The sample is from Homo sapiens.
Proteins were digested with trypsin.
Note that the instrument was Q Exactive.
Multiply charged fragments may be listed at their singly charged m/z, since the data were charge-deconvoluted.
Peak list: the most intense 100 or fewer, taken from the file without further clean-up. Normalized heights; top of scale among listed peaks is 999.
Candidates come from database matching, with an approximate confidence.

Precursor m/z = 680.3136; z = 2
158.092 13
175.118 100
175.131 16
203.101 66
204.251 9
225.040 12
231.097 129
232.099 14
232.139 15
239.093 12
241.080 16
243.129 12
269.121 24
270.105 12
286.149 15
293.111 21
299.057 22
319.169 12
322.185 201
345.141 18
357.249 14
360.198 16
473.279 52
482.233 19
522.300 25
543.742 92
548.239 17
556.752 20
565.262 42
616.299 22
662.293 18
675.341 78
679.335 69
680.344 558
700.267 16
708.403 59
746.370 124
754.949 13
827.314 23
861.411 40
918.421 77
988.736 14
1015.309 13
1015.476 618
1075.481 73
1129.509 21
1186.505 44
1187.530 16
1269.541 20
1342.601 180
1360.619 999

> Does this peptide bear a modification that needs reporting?
None.

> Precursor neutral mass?
By the relation M = (m/z − 1.00728) × 2, M is 1358.613 Da.

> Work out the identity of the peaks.
y1	175.118
y2	232.139
y3	360.198
y4	473.279
y6	675.341
y7	746.370
y8	861.411
y9	918.421
y10	1015.476
y11	1129.509
y11++	565.262
b2	231.097
b3	345.141
y1-NH3	158.092
y11-NH3++	556.752
a2	203.101
int(NPG)	269.121
int(PGD)	270.105
b2 13C	232.099

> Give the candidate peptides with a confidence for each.
1) TENPGDASDLQGR	99%

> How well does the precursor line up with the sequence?
The error is +4.7 ppm relative to the theoretical m/z of 680.3104.

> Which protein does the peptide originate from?
Periplakin (PPL, O60437), residues 493 to 505.

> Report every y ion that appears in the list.
y1, y2, y3, y4, y6, y7, y8, y9, y10 and y11.